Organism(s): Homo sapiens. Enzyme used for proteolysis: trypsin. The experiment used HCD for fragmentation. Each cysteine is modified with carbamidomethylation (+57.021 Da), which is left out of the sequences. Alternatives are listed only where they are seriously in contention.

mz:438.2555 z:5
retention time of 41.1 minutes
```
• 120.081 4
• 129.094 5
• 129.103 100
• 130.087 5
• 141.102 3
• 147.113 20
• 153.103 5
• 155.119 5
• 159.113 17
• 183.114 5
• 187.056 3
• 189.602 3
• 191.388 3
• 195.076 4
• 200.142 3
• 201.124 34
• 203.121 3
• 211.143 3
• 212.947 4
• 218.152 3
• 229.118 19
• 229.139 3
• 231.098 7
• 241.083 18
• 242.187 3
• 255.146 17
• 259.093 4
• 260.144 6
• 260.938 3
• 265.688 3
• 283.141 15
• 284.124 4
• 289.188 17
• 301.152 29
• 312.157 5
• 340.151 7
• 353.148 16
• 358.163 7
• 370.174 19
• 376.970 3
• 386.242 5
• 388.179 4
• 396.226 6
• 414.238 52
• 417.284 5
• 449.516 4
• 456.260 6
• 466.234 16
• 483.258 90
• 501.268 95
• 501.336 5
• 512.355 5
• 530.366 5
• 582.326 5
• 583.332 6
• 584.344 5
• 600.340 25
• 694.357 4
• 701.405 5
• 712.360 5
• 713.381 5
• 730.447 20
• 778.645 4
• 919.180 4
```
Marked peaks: 129.103 -> y(1)-18 | 130.087 -> y(1)-17 | 147.113 -> y(1) | 200.142 -> y(2)-18 | 201.124 -> y(2)-17 | 218.152 -> y(2) | 229.118 -> internal-DL | 231.098 -> internal-EE-28 | 241.083 -> internal-EE-18 | 242.187 -> internal-KI | 259.093 -> internal-EE | 260.144 -> internal-MK | 265.688 -> y(5)^2 | 283.141 -> b(3)-18 | 284.124 -> b(3)-17 | 289.188 -> y(3) | 301.152 -> b(3) | 340.151 -> internal-VEE-18 | 358.163 -> internal-VEE | 386.242 -> a(4) | 396.226 -> b(4)-18 | 414.238 -> b(4) | 417.284 -> y(4) | 483.258 -> b(5)-18 | 501.268 -> b(5) | 530.366 -> y(5) | 582.326 -> b(6)-18 | 600.340 -> b(6) | 712.360 -> b(7)-17 | 730.447 -> y(7)
Best candidate: KGDLSVEEVMKIKAEIKAAK 0.99
Theoretical neutral mass: 2186.2344 Da
Share of listed intensity explained: 75%
Backbone bonds with an ion: 10 of 19
Protein: Uncharacterized protein KIAA1143 (KIAA1143, Q96AT1)